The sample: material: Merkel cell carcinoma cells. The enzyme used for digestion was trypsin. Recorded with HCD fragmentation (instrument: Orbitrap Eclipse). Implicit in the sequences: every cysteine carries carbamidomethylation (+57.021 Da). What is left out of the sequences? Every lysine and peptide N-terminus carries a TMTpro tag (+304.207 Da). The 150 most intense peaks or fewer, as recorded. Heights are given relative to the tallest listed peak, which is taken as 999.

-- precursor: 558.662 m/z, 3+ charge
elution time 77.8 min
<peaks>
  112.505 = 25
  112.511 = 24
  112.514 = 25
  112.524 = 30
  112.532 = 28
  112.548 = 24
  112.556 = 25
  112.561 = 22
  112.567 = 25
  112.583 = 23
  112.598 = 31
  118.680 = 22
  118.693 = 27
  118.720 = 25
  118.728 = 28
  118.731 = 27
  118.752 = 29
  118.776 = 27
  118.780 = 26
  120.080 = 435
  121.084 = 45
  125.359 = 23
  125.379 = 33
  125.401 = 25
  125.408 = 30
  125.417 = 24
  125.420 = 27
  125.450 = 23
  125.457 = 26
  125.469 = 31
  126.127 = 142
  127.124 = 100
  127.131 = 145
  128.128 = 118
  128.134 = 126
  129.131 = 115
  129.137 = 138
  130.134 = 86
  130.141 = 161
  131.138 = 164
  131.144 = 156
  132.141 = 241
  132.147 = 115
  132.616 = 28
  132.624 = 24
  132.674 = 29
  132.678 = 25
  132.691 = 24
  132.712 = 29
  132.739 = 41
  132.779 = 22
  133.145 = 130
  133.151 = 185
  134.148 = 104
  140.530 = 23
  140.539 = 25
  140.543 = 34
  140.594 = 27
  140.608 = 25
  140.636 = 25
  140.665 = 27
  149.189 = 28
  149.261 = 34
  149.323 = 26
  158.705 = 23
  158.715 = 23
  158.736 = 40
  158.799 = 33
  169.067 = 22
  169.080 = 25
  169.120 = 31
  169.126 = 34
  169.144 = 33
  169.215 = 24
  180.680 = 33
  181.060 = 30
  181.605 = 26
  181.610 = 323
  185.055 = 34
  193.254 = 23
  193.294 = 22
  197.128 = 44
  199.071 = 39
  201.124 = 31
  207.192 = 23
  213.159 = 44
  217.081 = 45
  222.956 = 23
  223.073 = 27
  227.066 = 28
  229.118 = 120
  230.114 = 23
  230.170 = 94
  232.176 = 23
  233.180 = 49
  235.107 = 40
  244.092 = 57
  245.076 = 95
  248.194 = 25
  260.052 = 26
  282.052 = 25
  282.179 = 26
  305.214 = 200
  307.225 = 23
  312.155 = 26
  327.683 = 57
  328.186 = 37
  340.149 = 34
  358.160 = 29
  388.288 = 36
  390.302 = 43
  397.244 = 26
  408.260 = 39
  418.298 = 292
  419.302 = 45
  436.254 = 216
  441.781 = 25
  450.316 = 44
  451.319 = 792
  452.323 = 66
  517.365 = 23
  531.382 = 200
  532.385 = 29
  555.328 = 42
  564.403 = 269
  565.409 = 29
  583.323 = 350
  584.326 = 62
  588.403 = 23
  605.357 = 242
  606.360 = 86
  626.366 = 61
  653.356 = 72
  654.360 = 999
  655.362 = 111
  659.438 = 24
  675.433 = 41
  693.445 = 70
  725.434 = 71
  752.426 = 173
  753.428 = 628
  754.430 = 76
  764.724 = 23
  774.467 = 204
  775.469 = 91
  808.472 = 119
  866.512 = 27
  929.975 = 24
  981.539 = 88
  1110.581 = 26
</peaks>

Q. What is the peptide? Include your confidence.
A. MFAVLDELK (confidence 0.99)

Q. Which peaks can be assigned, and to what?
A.
ion	m/z
y1	451.32
y2	564.40
y3	693.45
y4	808.47
b1	436.25
b2	583.32
b3	654.36
b4	753.43
b5	866.51
b6	981.54
b7	1110.58
y3-H2O	675.43
a1	408.26
a2	555.33
a3	626.37
a4	725.43
internal LD-CO	201.12
internal VL	213.16
internal DE-CO	217.08
internal DE-H2O	227.07
internal LD	229.12
internal DE	245.08
internal VLD	328.19
internal LDE-H2O	340.15
internal LDE	358.16
immonium F	120.08
whole tag	305.21
tag reporter	126.13
tag reporter	127.12
tag reporter	127.13
tag reporter	128.13
tag reporter	128.13
tag reporter	129.13
tag reporter	129.14
tag reporter	130.13
tag reporter	130.14
tag reporter	131.14
tag reporter	131.14
tag reporter	132.14
tag reporter	132.15
tag reporter	133.15
tag reporter	133.15
tag reporter	134.15
immonium F isotope	121.08
y1 isotope	452.32
y2 isotope	565.41
b2 isotope	584.33
b3 isotope	655.36
b4 isotope	754.43

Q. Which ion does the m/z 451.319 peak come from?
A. The peak at m/z 451.319 comes from y1, that is, the last residue (K), charge 1+.

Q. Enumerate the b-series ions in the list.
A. b1, b2, b3, b4, b5, b6 and b7.

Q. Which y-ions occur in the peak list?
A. y1, y2, y3 and y4.

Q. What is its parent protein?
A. Cytoplasmic FMR1-interacting protein 1 (CYFIP1, Q7L576), residues 167 to 175 (not unique: other genes encoding it, 1).